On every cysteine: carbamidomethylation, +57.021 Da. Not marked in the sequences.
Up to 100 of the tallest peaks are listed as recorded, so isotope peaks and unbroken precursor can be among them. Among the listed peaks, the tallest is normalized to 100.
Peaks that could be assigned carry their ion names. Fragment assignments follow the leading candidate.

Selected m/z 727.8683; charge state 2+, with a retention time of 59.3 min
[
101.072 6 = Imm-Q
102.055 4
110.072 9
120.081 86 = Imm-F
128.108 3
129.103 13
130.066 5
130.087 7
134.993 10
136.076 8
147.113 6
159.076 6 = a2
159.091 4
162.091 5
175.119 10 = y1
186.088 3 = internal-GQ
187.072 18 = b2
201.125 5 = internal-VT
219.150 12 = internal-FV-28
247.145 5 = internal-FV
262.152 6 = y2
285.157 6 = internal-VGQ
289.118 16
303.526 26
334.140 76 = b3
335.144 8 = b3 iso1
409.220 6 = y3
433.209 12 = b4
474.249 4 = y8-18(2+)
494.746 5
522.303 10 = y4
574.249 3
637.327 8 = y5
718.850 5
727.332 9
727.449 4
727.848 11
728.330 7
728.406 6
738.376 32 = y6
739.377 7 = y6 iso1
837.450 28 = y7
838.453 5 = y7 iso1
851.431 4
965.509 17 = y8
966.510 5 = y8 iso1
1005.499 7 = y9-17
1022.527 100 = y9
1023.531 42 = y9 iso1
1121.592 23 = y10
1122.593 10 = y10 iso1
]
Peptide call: DAFVGQVTDLFSR
Assignment confidence: secure
Mods: none
Chemical formula: C65H99N17O21
Calculated monoisotopic mass: 1453.7201 Da
Explained intensity: 77%
Backbone bonds with an ion: 11 of 12
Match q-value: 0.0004
Protein: Signal recognition particle receptor FtsY (ftsY, A0ABT6TJ27)
Residues the ladder does not order: D1-A2

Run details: The sample comes from Cohnella sp. Conditions of this sample: strain: 56 VKM B-36720; genome: JAZDQE000000000; material: culture supernatant (secretome); extract: in-gel tryptic digest. The peptides come from proteins digested with trypsin. Spectra were acquired by HCD fragmentation; the instrument was Q Exactive HF.